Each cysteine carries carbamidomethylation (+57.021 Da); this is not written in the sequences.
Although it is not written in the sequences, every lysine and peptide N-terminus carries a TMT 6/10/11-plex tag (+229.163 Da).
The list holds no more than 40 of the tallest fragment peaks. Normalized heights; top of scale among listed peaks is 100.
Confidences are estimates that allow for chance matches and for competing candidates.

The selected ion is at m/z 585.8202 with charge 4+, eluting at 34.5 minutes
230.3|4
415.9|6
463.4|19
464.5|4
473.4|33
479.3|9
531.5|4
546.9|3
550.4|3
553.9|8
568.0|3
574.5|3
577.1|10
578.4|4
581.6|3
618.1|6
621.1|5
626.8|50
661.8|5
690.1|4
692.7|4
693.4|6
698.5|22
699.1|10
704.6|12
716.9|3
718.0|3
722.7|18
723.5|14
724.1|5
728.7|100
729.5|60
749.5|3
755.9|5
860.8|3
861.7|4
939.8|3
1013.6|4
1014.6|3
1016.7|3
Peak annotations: 415.9 b(3)++, 463.4 y(2), 464.5 y(2) M+1, 473.4 b(4)++, 618.1 b(6)++, 626.8 b(10)+++, 698.5 y(8)++, 749.5 y(5), 755.9 y(9)++
Proposed sequence: KNEDCEKGNDSK
ID confidence: very strong
Chemical formula: C86[13C]16H170N22[15N]4O33S
Cleavages seen: 5 of 11
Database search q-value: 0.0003
From protein: U3 small nucleolar RNA-associated protein NOL7 (NOL7, Q9UMY1)
Precursor neutral mass: 2339.252 Da
Order taken from the database: K1-E3, C5-E6, G8-D10, S11-K12

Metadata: This sample is of Homo sapiens origin. Digestion: trypsin. Note that the data were acquired on Orbitrap Fusion Lumos with CID fragmentation. Expect fragment mass errors of up to 0.5 m/z.